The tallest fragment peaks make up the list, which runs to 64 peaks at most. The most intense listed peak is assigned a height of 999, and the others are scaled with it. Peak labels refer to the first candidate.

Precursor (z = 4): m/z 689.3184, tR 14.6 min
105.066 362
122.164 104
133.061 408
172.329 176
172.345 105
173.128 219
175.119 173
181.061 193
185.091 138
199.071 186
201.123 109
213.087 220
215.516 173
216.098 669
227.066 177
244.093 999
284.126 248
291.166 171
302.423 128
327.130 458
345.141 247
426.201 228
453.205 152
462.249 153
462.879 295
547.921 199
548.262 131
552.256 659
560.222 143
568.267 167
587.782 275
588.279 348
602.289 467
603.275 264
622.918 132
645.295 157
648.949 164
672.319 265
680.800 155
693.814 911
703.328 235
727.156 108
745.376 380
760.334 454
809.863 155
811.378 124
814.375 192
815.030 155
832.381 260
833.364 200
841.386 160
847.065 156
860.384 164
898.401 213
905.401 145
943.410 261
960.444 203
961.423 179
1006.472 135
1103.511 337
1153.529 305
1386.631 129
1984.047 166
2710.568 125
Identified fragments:
175.119,y1
745.376,y5
905.401,y6
453.205,y6^2
1006.472,y7
1103.511,y8
552.256,y8^2
587.782,y9^2
645.295,y10^2
1386.631,y11
693.814,y11^2
462.879,y11^3
547.921,y14^3
847.065,y22^3
216.098,b2
199.071,b2-17
548.262,b10-18^2
284.126,int APD
588.279,y9^2 M+1
Peptide call: SQPPEKTEESPSAPDAPTC[+57.0215]PK[+57.0215]QC[+57.0215]R - 40%

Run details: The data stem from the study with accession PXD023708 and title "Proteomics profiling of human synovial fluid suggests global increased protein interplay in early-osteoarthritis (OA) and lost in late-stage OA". Derived from Homo sapiens. The study profiles the synovial fluid proteome of patients with late-stage knee osteoarthritis (arthroplasty), early knee osteoarthritis (arthroscopy for degenerative meniscal tear) and deceased controls without knee osteoarthritis. It examines differential expression and protein co-expression across the groups. Samples were measured mainly by data-independent acquisition, with some data-dependent runs. Conditions of this sample: material: synovial fluid; clinical group: knee osteoarthritis. Proteolysis: trypsin. Acquired on Q Exactive HF-X with HCD.